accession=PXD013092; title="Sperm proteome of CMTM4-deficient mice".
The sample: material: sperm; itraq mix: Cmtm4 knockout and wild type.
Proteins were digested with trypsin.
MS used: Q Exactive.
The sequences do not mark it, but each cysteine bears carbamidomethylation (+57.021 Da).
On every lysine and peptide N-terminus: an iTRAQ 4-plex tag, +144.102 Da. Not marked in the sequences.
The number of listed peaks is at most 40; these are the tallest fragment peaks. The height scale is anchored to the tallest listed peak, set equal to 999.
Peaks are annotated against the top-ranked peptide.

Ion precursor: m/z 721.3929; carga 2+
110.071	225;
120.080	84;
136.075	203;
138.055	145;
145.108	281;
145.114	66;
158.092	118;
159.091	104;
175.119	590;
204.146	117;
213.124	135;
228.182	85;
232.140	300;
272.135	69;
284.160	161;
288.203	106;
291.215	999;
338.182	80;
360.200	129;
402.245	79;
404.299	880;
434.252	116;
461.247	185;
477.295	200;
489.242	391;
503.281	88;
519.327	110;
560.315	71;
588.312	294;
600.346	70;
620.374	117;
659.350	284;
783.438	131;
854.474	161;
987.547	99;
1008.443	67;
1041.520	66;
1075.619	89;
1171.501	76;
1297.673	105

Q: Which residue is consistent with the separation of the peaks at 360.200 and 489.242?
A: Taking the difference yields 129.042, in agreement with glutamate (E), residue mass 129.043.

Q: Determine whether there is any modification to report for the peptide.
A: No, there is none to report.

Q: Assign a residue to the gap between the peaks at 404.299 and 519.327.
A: Measured gap 115.028 versus residue mass 115.027: a match to aspartate (D).

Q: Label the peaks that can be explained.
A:
y1 +K 291.22
y2 +I 404.30
y3 +D 519.33
y4 +T 620.37
y5 +Y 783.44
y6 +A 854.47
b1 +S 232.14
b2 +Q 360.20
b3 +E 489.24
b4 +V 588.31
b5 +A 659.35
a1 204.15
a3 461.25
a4 560.32
Imm-Y 136.08
intact tag 145.11

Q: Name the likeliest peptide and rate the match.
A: SQEVAYTDIK
Certainty: almost certain, 99%
Lower-ranked matches: -

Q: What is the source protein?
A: Glycogen synthase kinase-3 alpha (Gsk3a, Q2NL51), residues 114 to 123.

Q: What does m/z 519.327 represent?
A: m/z 519.327 represents y3, namely the last 3 residues (DIK), charge 1+.